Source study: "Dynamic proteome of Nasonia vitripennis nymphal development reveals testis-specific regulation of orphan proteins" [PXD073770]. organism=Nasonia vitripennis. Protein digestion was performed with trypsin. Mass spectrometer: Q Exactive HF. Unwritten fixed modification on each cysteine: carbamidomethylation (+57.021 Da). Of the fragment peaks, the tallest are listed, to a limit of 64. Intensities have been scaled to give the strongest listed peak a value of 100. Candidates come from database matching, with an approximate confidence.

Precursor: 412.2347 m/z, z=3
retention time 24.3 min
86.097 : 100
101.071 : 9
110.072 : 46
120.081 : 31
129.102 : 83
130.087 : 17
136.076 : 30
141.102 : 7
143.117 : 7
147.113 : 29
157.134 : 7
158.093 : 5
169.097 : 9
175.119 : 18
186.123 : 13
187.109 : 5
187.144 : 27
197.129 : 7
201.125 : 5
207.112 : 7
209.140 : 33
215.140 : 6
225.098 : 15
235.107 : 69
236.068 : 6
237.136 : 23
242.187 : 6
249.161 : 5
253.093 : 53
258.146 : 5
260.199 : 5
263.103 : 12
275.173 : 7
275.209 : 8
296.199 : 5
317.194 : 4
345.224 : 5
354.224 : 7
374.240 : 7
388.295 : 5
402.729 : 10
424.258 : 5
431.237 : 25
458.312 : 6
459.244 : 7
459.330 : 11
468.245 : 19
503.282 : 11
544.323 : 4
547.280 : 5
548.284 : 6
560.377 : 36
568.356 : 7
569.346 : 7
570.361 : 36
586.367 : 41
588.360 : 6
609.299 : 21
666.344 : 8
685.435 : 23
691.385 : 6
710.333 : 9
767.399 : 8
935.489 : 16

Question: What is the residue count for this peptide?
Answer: Residues: 11.

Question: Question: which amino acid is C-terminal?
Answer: R, that is, arginine.

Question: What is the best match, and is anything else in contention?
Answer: KIYSQAINAAR - high, 90%

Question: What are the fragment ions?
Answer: immonium L/I at 86.10, immonium Q at 101.07, immonium Y at 136.08, y_1-NH3+ at 158.09, y_1+ at 175.12, b_2+ at 242.19, y_3+ at 317.19, y_4+ at 431.24, y_5+ at 544.32, b_6+ at 691.39
Probable co-eluting peptide: LGKPATYDQIK [z=3] - y_1+ at 147.11, y_2+ at 260.20, y_4+ at 503.28, y_5+ at 666.34, y_6+ at 767.40, y_8+ at 935.49